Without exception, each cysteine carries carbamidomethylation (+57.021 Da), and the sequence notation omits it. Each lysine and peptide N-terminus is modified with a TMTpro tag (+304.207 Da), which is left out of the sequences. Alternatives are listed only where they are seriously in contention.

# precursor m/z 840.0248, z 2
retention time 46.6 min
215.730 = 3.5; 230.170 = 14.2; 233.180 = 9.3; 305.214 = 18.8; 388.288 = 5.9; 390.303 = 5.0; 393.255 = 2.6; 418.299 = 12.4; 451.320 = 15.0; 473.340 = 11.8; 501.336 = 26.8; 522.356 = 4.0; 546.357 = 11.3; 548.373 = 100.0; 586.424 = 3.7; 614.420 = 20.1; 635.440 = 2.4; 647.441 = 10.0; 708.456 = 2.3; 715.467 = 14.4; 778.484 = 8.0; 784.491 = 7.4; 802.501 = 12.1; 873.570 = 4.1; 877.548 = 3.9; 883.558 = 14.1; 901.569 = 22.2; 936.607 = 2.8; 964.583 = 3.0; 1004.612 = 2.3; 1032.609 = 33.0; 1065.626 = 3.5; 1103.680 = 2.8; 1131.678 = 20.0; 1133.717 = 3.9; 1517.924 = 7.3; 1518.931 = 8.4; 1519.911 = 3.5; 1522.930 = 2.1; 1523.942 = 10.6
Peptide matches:
- PVLTSVMVPK | near certain, 99%
Modified residues: only the fixed ones
Monoisotopic mass: 1678.0348 Da
Precursor error: +0.1 ppm
Bonds covered: 8 of 9
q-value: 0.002
From protein: Death-inducer obliterator 1 (DIDO1, Q9BTC0)
Location: 1001-1010
Taxon: Homo sapiens
Residues the ladder does not order: P1-V2
Ions assigned: intact tag 305.21, y1 451.32, a2 473.34, b2 501.34, y2 548.37, a3 586.42, b3 614.42, y3 647.44, b4 715.47, y4 778.48, b5-18 784.49, b5 802.50, a6 873.57, y5 877.55, b6-18 883.56, b6 901.57, y6 964.58, a7 1004.61, b7 1032.61, y7 1065.63, a8 1103.68, b8 1131.68

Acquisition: Derived from Homo sapiens. Recorded for this sample: material: cells; health: childhood B cell precursor acute lymphoblastic leukemia; extract: soluble protein after heat treatment; fraction: 56. Cleaved with trypsin. Data were collected with HCD fragmentation on Q Exactive HF.